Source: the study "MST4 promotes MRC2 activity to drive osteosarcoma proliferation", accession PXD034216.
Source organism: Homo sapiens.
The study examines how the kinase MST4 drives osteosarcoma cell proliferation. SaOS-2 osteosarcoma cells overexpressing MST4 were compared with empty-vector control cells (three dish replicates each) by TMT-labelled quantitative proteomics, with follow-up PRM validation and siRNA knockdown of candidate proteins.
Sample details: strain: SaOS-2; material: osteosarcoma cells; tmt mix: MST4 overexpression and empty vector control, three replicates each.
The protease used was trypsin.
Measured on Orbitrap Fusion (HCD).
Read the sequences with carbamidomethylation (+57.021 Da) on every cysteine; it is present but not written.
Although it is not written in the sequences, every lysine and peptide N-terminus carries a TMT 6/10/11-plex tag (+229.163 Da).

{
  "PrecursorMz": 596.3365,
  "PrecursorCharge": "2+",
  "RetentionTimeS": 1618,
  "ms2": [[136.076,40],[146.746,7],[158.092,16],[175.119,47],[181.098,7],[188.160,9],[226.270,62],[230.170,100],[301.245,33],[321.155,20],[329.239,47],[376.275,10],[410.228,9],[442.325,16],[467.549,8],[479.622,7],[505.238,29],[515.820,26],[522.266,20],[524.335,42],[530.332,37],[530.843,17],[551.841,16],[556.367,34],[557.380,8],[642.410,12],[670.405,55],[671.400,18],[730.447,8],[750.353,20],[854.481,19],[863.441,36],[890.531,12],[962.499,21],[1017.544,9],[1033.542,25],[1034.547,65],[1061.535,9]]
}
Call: VINNPSYR
Assignment confidence: firm, 99%
Intensity explained: 57%
Bonds covered: 6 of 7
From protein: 2-hydroxyacylsphingosine 1-beta-galactosyltransferase (UGT8, Q16880)
Position in protein: 416-423
Taxon: Homo sapiens
Order not fixed by the main ion series: P5-S6
Peaks accounted for: y1 +R 175.119; y4 +PSY 522.266; y6 +NN 750.353; y7 +I 863.441; b1 +V 329.239; b2 +I 442.325; b3 +N 556.367; b4 +N 670.405; b6 +PS 854.481; b7 +Y 1017.544; y1-NH3 158.092; y2-NH3 321.155; y4-NH3 505.238; a1 301.245; a4 642.410; imm Y 136.076; tag ion 230.170